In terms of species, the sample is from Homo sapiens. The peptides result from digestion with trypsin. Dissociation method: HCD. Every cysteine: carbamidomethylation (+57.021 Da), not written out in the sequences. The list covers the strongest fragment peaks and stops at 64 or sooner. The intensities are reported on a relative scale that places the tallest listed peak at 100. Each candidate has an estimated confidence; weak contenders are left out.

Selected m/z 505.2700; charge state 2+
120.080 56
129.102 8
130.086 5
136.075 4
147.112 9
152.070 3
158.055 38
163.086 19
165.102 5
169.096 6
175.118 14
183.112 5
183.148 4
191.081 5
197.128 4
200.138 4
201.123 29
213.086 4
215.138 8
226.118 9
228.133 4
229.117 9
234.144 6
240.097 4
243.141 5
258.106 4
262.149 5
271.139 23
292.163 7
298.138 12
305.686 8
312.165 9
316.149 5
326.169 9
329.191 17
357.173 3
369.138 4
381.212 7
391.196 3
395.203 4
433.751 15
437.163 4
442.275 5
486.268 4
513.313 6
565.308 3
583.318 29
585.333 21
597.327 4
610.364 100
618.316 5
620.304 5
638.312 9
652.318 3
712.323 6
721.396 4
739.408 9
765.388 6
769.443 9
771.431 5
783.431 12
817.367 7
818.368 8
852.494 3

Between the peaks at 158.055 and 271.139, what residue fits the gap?
The peaks are 113.084 apart, matching leucine or isoleucine (L/I) with residue mass 113.084.

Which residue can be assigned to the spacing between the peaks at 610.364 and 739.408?
Taking the difference yields 129.044, in agreement with glutamate (E), residue mass 129.043.

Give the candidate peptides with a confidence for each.
(carb)-NLEPALPGR - fairly high

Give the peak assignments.
175.12: y1; 329.19: y3; 442.28: y4; 513.31: y5; 610.36: y6; 305.69: y6^2; 739.41: y7; 852.49: y8; 158.06: b1; 271.14: b2; 312.17: y3-NH3; 721.40: y7-H2O; 243.14: a2; 298.14: internal-EPA

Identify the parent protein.
Mortality factor 4-like protein 2 (MORF4L2, Q15014), residues 50 to 58.

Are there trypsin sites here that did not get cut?
No missed sites.